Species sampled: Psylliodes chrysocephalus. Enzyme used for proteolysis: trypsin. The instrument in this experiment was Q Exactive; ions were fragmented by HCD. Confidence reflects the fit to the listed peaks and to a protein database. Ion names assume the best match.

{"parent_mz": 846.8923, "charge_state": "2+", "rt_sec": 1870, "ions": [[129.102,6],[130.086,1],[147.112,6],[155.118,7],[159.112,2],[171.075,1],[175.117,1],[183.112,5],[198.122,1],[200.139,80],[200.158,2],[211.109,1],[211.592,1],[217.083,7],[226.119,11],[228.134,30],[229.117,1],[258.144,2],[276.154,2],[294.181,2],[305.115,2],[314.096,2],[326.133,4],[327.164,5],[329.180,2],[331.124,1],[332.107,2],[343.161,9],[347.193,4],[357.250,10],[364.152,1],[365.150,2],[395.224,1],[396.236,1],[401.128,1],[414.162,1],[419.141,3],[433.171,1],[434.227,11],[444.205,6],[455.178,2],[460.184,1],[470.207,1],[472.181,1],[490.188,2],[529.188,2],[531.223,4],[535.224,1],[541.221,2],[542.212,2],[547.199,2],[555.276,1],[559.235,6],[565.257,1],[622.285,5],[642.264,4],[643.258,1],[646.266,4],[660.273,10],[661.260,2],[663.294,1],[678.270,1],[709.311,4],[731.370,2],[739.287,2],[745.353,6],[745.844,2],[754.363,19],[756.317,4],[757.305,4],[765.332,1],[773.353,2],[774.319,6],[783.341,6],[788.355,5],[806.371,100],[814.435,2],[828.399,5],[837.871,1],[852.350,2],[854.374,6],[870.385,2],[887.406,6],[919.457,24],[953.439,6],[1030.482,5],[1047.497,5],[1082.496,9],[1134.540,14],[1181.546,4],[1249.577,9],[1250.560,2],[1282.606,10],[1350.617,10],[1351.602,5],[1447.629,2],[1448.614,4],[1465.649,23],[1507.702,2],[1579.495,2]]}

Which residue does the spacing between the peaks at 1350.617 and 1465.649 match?
Taking the difference yields 115.032, in agreement with aspartate (D), residue mass 115.027.

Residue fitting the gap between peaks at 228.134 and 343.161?
Subtraction gives 115.027, which matches the residue mass of aspartate (D) (115.027).

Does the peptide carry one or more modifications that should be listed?
No modification to report.

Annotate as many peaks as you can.
147.112 → y1 +K
276.154 → y2 +E
347.193 → y3 +A
434.227 → y4 +S
565.257 → y5 +M
622.285 → y6 +G
709.311 → y7 +S
806.371 → y8 +P
919.457 → y9 +L
1047.497 → y10 +Q
1134.540 → y11 +S
1249.577 → y12 +D
1350.617 → y13 +T
1465.649 → y14 +D
228.134 → b2 +NI
343.161 → b3 +D
444.205 → b4 +T
559.235 → b5 +D
646.266 → b6 +S
774.319 → b7 +Q
887.406 → b8 +L
129.102 → y1-H2O
130.086 → y1-NH3
258.144 → y2-H2O
329.180 → y3-H2O
788.355 → y8-H2O
1030.482 → y10-NH3
1447.629 → y14-H2O
1448.614 → y14-NH3
211.109 → b2-NH3
326.133 → b3-NH3
541.221 → b5-H2O
542.212 → b5-NH3
756.317 → b7-H2O
757.305 → b7-NH3
870.385 → b8-NH3
200.139 → a2
837.871 → precursor-H2O++
217.083 → internal DT
229.117 → internal ID
314.096 → internal DTD-H2O
331.124 → internal DSQ
332.107 → internal DTD
419.141 → internal DTDS
460.184 → internal PSGMS
531.223 → internal PSGMSA

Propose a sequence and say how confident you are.
NIDTDSQLPSGMSAEK
How sure: very high, 99%

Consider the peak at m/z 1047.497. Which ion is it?
Peak m/z 1047.497 -> y10: the last 10 residues (QLPSGMSAEK), charge 1+.